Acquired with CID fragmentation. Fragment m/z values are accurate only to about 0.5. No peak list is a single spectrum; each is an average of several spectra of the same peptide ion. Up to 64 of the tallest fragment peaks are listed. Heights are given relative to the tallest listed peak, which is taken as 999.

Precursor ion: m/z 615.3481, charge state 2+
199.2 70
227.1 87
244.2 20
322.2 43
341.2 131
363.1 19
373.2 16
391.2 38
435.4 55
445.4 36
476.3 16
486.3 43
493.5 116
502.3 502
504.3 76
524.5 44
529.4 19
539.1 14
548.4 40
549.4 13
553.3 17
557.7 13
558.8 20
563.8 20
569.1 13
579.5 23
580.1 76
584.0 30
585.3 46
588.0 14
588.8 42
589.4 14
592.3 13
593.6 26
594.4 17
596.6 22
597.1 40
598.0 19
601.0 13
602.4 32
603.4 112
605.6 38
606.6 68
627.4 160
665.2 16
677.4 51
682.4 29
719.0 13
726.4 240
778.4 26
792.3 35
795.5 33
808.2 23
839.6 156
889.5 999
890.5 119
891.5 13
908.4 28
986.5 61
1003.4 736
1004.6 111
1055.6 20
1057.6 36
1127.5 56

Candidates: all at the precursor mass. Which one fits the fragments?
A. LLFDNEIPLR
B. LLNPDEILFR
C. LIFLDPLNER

Result: B, LLNPDEILFR.

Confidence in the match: 0.99
Peak labels:
* 322.2 = y2
* 435.4 = y3
* 548.4 = y4
* 677.4 = y5
* 889.5 = y7
* 445.4 = y7++
* 1003.4 = y8
* 502.3 = y8++
* 558.8 = y9++
* 227.1 = b2
* 341.2 = b3
* 553.3 = b5
* 682.4 = b6
* 795.5 = b7
* 908.4 = b8
* 1055.6 = b9
* 986.5 = y8-NH3
* 493.5 = y8-H2O++
* 778.4 = b7-NH3
* 199.2 = a2
* 549.4 = y4 isotope
* 1004.6 = y8 isotope